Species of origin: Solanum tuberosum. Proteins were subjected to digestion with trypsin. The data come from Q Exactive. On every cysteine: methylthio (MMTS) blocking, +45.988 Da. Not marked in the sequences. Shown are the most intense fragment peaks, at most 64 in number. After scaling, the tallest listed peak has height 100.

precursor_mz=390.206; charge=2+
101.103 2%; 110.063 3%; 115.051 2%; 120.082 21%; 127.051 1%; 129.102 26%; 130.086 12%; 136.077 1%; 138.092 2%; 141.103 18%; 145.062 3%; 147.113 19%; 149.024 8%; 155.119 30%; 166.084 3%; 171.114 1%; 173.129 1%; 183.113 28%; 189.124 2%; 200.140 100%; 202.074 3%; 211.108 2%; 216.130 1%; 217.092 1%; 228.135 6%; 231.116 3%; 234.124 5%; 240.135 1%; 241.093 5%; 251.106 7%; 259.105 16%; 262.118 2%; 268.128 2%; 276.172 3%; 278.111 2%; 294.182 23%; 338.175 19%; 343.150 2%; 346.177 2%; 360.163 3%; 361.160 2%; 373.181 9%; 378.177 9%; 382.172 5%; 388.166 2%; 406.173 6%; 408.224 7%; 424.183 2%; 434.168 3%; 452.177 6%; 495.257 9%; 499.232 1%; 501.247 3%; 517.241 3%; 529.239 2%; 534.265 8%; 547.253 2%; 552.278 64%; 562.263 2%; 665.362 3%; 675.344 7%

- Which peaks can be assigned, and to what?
  y1 +K = 147.113 | y2 +F = 294.182 | y3 +N = 408.224 | y4 +S = 495.257 | y5 +G = 552.278 | y6 +I = 665.362 | b2 +NI = 228.135 | y1-H2O = 129.102 | y1-NH3 = 130.086 | y2-H2O = 276.172 | y5-H2O = 534.265 | b2-NH3 = 211.108 | b3-NH3 = 268.128 | a2 = 200.140 | internal GS-H2O = 127.051 | internal GS = 145.062 | internal IG = 171.114 | internal NF-CO = 234.124 | internal GSN-H2O = 241.093 | internal GSN = 259.105 | internal NF = 262.118 | internal GSNF = 406.173 | imm F = 120.082

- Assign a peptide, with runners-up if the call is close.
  {"NIGSNFK": 0.99}

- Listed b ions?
  b2.

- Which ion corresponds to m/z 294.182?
  m/z 294.182 is identified as y2, representing the last 2 residues (FK), charge 1+.

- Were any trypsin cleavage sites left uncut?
  None.